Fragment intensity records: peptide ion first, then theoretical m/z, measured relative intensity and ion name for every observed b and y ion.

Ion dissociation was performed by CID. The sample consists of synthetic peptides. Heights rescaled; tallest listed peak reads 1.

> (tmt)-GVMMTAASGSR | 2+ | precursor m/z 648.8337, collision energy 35
[262.151] 0.010 y2 / [287.192] 0.410 b1 / [319.172] 0.040 y3 / [386.260] 0.520 b2 / [406.204] 0.090 y4 / [456.207] 0.050 y9 2+ /
[477.242] 0.140 y5 / [505.742] 0.010 y10 2+ / [517.301] 0.850 b3 / [548.279] 0.220 y6 / [749.389] 0.430 b5 / [780.367] 0.500 y8 /
[820.426] 0.690 b6 / [891.463] 0.770 b7 / [911.407] 1.000 y9 / [978.495] 0.380 b8 / [1010.476] 0.250 y10 / [1035.516] 0.170 b9 /
[1122.548] 0.320 b10

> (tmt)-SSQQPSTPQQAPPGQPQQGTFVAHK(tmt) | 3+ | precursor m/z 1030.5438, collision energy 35
[376.276] 0.047 y1 / [494.793] 0.016 y7 2+ / [513.335] 0.062 y2 / [532.293] 0.047 b3 / [558.822] 0.016 y8 2+ / [584.372] 0.078 y3 /
[660.351] 0.234 b4 / [671.377] 0.219 y10 2+ / [683.440] 0.031 y4 / [735.407] 0.016 y11 2+ / [763.917] 0.062 y12 2+ / [812.444] 0.078 y13 2+ /
[830.509] 0.047 y5 / [844.436] 0.047 b6 / [860.970] 1.000 y14 2+ / [896.489] 0.141 y15 2+ / [931.556] 0.016 y6 / [945.484] 0.359 b7 /
[960.518] 0.016 y16 2+ / [988.578] 0.109 y7 / [1073.074] 0.250 y18 2+ / [1116.636] 0.031 y8 / [1123.598] 0.016 y19 2+ / [1170.595] 0.047 b9 /
[1215.640] 0.109 y21 2+ / [1279.669] 0.016 y22 2+ / [1298.654] 0.156 b10 / [1341.748] 0.453 y10 / [1343.699] 0.094 y23 2+ / [1357.678] 0.031 b24 2+ /
[1369.691] 0.953 b11 / [1466.744] 0.047 b12 / [1469.806] 0.016 y11 / [1526.828] 0.016 y12 / [1620.818] 0.016 b14 / [1623.880] 0.062 y13 /
[1720.933] 0.172 y14 / [1748.876] 0.125 b15

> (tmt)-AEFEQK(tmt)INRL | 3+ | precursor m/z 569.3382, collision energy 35
[288.203] 0.023 y2 / [301.207] 0.093 b1 / [402.246] 0.140 y3 / [430.250] 0.395 b2 / [436.798] 0.070 y5 2+ / [500.827] 0.697 y6 2+ /
[515.330] 0.070 y4 / [577.318] 0.140 b3 / [596.342] 1.000 b6 2+ / [638.882] 0.814 y8 2+ / [652.884] 0.628 b7 2+ / [703.404] 0.233 y9 2+ /
[706.361] 0.605 b4 / [709.906] 0.419 b8 2+ / [834.419] 0.046 b5

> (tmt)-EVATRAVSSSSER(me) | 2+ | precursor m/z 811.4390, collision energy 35
[318.177] 0.010 y2 / [359.213] 0.110 b1 / [405.209] 0.010 y3 / [429.256] 0.010 b6 2+ / [458.281] 0.100 b2 / [478.790] 0.020 b7 2+ /
[492.241] 0.030 y4 / [496.760] 0.010 y9 2+ / [529.318] 0.090 b3 / [547.283] 0.050 y10 2+ / [565.822] 0.020 b9 2+ / [579.273] 0.050 y5 /
[582.802] 0.030 y11 2+ / [609.338] 0.030 b10 2+ / [630.366] 0.050 b4 / [632.336] 1.000 y12 2+ / [652.854] 0.040 b11 2+ / [666.305] 0.080 y6 /
[717.375] 0.420 b12 2+ / [765.374] 0.350 y7 / [786.467] 0.150 b5 / [836.411] 0.180 y8 / [857.504] 0.030 b6 / [956.573] 0.050 b7 /
[992.512] 0.020 y9 / [1043.605] 0.030 b8 / [1093.560] 0.030 y10 / [1130.637] 0.030 b9 / [1164.597] 0.010 y11 / [1217.669] 0.020 b10 /
[1263.665] 0.010 y12 / [1304.701] 0.040 b11 / [1433.743] 0.430 b12

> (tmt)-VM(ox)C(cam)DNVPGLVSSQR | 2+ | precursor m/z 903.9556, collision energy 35
[751.332] 0.600 b4 / [843.468] 1.000 y8 / [964.443] 0.600 b6 / [1056.580] 1.000 y10 / [1478.673] 0.200 y13

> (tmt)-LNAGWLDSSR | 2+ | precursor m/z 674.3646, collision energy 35
[262.151] 0.020 y2 / [343.254] 0.130 b1 / [349.183] 0.740 y3 / [446.220] 0.010 y8 2+ / [457.297] 0.130 b2 / [464.210] 0.050 y4 /
[503.241] 0.080 y9 2+ / [528.334] 0.100 b3 / [577.294] 0.050 y5 / [585.356] 0.110 b4 / [763.373] 0.040 y6 / [771.435] 0.220 b5 /
[820.395] 0.120 y7 / [884.519] 0.160 b6 / [891.432] 0.090 y8 / [999.546] 1.000 b7 / [1005.475] 0.270 y9 / [1086.578] 0.050 b8 /
[1173.610] 0.080 b9

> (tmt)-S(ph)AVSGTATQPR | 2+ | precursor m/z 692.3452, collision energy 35
[272.172] 0.360 y2 / [286.661] 0.040 y5 2+ / [337.185] 0.030 y6 2+ / [365.696] 0.090 y7 2+ / [397.169] 0.330 b1 / [400.230] 0.220 y3 /
[409.212] 0.070 y8 2+ / [458.746] 0.060 y9 2+ / [468.206] 0.220 b2 / [494.265] 0.130 y10 2+ / [501.278] 0.280 y4 / [567.274] 0.690 b3 /
[572.315] 0.970 y5 / [654.306] 0.310 b4 / [673.363] 0.380 y6 / [711.328] 0.070 b5 / [730.384] 0.650 y7 / [812.375] 0.020 b6 /
[817.416] 1.000 y8 / [883.412] 0.070 b7 / [916.485] 0.500 y9 / [984.460] 0.070 b8 / [987.522] 0.870 y10 / [1112.519] 0.440 b9 /
[1209.571] 0.220 b10

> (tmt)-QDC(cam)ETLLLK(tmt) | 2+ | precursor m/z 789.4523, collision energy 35
[376.276] 0.490 y1 / [473.256] 0.180 b2 / [489.360] 0.240 y2 / [602.444] 0.140 y3 / [610.842] 0.060 y8 2+ / [633.286] 0.030 b3 /
[715.528] 0.050 y4 / [762.329] 1.000 b4 / [816.576] 0.110 y5 / [863.377] 0.050 b5 / [945.618] 0.040 y6 / [976.461] 0.030 b6 /
[1089.545] 0.070 b7 / [1105.649] 0.270 y7 / [1202.629] 0.070 b8 / [1220.676] 0.110 y8

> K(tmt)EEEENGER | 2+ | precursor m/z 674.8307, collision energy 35
[302.638] 0.010 y5 2+ / [304.162] 0.030 y2 / [361.183] 1.000 y3 / [431.680] 0.050 y7 2+ / [475.226] 0.600 y4 / [487.308] 0.560 b2 /
[523.254] 0.070 b7 2+ / [587.775] 0.130 b8 2+ / [604.269] 0.410 y5 / [616.350] 0.470 b3 / [733.311] 0.340 y6 / [745.393] 0.630 b4 /
[862.354] 0.270 y7 / [874.436] 0.700 b5 / [988.478] 0.150 b6 / [991.396] 0.050 y8 / [1045.500] 0.060 b7 / [1174.542] 0.500 b8

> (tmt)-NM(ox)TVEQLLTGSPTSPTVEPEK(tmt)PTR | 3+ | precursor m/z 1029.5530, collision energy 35
[365.742] 0.200 y4 2+ / [373.219] 0.100 y3 / [478.790] 0.600 y6 2+ / [543.311] 0.100 y7 2+ / [592.296] 0.100 b3 / [691.365] 0.500 b4 /
[730.477] 0.100 y4 / [735.412] 0.150 y11 2+ / [820.407] 0.150 b5 / [834.462] 1.000 y13 2+ / [877.978] 0.200 y14 2+ / [906.489] 0.300 y15 2+ /
[948.466] 0.350 b6 / [956.573] 0.600 y6 / [957.013] 0.450 y16 2+ / [1013.555] 0.100 y17 2+ / [1061.550] 0.250 b7 / [1070.097] 0.050 y18 2+ /
[1085.615] 0.250 y7 / [1134.126] 0.100 y19 2+ / [1174.634] 0.250 b8 / [1184.684] 0.050 y8 / [1198.647] 0.100 y20 2+ / [1248.181] 0.100 y21 2+ /
[1275.682] 0.150 b9 / [1285.731] 0.050 y9 / [1298.705] 0.050 y22 2+ / [1357.720] 0.150 b21 2+ / [1382.784] 0.600 y10 / [1419.735] 0.350 b11 /
[1456.770] 0.050 b23 2+ / [1469.816] 0.100 y11 / [1667.917] 0.350 y13 / [1811.970] 0.050 y15 / [1913.018] 0.050 y16

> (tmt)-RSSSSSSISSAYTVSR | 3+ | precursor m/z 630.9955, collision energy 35
[237.155] 0.020 b2 2+ / [262.151] 0.040 y2 / [313.169] 0.030 y5 2+ / [324.187] 0.010 b4 2+ / [361.219] 0.060 y3 / [367.703] 0.020 b5 2+ /
[386.271] 0.030 b1 / [392.203] 0.010 y7 2+ / [411.219] 0.110 b6 2+ / [435.719] 0.020 y8 2+ / [454.735] 0.680 b7 2+ / [462.267] 0.300 y4 /
[473.303] 0.040 b2 / [492.261] 0.020 y9 2+ / [511.277] 0.720 b8 2+ / [535.777] 0.020 y10 2+ / [554.793] 0.640 b9 2+ / [560.335] 0.090 b3 /
[579.293] 0.050 y11 2+ / [598.309] 0.660 b10 2+ / [622.810] 0.170 y12 2+ / [633.828] 0.100 b11 2+ / [647.367] 0.020 b4 / [666.326] 0.030 y13 2+ /
[696.367] 0.330 y6 / [709.842] 0.020 y14 2+ / [715.360] 0.260 b12 2+ / [734.399] 0.040 b5 / [753.358] 0.030 y15 2+ / [765.883] 0.150 b13 2+ /
[783.400] 0.510 y7 / [815.418] 0.100 b14 2+ / [821.431] 0.070 b6 / [858.934] 0.150 b15 2+ / [870.432] 1.000 y8 / [908.464] 0.200 b7 /
[983.516] 0.090 y9 / [1021.548] 0.080 b8 / [1070.548] 0.050 y10 / [1108.580] 0.030 b9 / [1157.580] 0.030 y11 / [1266.649] 0.020 b11

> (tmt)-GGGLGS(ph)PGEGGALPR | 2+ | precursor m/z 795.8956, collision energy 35
[272.172] 0.040 y2 / [287.192] 0.010 b1 / [344.213] 0.020 b2 / [385.256] 0.030 y3 / [401.235] 0.030 b3 / [427.230] 0.030 y9 2+ /
[456.293] 0.040 y4 / [513.314] 0.070 y5 / [514.319] 0.060 b4 / [539.240] 0.030 y11 2+ / [570.336] 0.220 y6 / [571.340] 0.100 b5 /
[624.293] 0.030 y13 2+ / [699.378] 0.080 y7 / [738.339] 0.490 b6 / [756.400] 0.420 y8 / [835.391] 0.040 b7 / [853.453] 1.000 y9 /
[892.413] 0.040 b8 / [1020.451] 0.020 y10 / [1021.455] 0.160 b9 / [1077.472] 0.050 y11 / [1078.477] 0.060 b10 / [1135.498] 0.020 b11 /
[1206.535] 0.040 b12 / [1247.578] 0.030 y13 / [1304.599] 0.010 y14 / [1319.619] 0.100 b13 / [1416.672] 0.030 b14